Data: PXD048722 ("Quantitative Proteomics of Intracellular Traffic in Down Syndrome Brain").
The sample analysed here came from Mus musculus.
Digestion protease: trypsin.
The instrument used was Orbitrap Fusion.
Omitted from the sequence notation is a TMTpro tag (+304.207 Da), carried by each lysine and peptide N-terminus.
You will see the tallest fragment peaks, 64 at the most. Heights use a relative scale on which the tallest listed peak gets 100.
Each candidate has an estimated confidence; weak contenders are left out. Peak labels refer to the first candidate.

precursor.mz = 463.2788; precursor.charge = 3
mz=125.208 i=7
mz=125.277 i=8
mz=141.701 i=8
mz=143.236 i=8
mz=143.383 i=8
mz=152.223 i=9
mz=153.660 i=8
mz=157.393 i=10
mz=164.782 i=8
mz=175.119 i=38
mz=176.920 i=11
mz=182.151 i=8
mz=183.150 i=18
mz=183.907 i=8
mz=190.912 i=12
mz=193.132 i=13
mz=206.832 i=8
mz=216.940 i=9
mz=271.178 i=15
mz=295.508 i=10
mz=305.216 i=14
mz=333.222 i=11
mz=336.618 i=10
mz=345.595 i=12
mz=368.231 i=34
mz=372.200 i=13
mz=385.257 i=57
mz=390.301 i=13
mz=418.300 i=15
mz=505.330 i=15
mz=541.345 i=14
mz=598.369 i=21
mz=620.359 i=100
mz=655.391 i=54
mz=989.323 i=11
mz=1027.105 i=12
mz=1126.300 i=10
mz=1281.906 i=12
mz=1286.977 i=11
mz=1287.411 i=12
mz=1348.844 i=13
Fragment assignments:
- b3+, 620.359
- y3+, 385.257
- y7+, 655.391
- y1+, 175.119
- y3-NH3+, 368.231
- y6+, 598.369
- y5++, 271.178
- b1+, 418.300
- b2+, 505.330
- tag ion, 305.216
- y5+, 541.345
- y3++, 193.132
- a1+, 390.301
Leading candidate: ISDLGGGVPLR
Confidence: very strong
Modifications: only the fixed ones | Theoretical neutral mass: 1386.8156 Da | Error: -0.7 ppm | Bond coverage: 8 of 10 | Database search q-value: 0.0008 | Protein match: [Pyruvate dehydrogenase (acetyl-transferring)] kinase isozyme 3, mitochondrial (Pdk3, Q922H2) | Position in protein: 285-295 | Measured neutral mass: 1386.815 Da